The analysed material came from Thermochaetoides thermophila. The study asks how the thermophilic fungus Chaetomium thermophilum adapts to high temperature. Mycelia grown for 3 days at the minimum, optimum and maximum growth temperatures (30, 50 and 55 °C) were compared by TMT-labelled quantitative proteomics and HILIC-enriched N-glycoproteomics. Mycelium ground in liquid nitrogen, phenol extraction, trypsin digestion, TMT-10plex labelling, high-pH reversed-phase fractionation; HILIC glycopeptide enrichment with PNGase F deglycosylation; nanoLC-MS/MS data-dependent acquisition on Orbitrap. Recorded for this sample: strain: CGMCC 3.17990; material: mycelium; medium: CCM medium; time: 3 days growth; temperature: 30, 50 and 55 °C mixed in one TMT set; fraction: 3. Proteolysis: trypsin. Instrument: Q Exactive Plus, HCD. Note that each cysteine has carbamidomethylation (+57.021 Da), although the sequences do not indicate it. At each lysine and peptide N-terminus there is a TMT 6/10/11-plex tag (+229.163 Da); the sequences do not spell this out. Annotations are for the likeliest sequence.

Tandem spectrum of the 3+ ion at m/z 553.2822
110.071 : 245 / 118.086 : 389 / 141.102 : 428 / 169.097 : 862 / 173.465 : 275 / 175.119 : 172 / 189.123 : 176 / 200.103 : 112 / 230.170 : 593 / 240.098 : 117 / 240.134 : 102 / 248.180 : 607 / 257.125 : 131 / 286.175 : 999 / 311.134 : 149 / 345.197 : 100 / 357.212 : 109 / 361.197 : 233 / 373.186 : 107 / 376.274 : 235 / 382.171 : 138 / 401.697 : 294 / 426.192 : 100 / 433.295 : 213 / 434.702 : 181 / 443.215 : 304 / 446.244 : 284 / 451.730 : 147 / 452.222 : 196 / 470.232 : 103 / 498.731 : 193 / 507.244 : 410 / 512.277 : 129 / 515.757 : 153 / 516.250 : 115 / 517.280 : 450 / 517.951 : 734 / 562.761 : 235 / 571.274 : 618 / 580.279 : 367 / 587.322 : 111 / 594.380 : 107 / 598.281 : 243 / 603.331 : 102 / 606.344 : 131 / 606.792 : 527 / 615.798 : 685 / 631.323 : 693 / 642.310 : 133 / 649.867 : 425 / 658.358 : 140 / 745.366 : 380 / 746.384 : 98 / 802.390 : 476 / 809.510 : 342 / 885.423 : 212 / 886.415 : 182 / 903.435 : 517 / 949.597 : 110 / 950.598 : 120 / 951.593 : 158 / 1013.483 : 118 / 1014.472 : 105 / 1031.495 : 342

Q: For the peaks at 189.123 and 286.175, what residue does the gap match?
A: The residue mass of proline (P) is 97.053, which matches the gap of 97.052.

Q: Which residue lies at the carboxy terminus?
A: V (valine).

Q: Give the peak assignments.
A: 286.175 (y3); 631.323 (b4); 230.170 (whole tag); 903.435 (b7); 802.390 (b6); 517.280 (b3); 118.086 (y1); 745.366 (b5); 1031.495 (b8); 446.244 (b2); 885.423 (b7-H2O); 886.415 (b7-NH3); 189.123 (y2); 1013.483 (b8-H2O); 357.212 (y4); 1014.472 (b8-NH3); 603.331 (a4); 240.134 (internal-AAP); 345.197 (b1)

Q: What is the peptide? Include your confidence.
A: DTANNGTQQAAAPAV (0.99)

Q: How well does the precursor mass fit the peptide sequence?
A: Against the calculated m/z of 553.2829, the error is -1.4 ppm.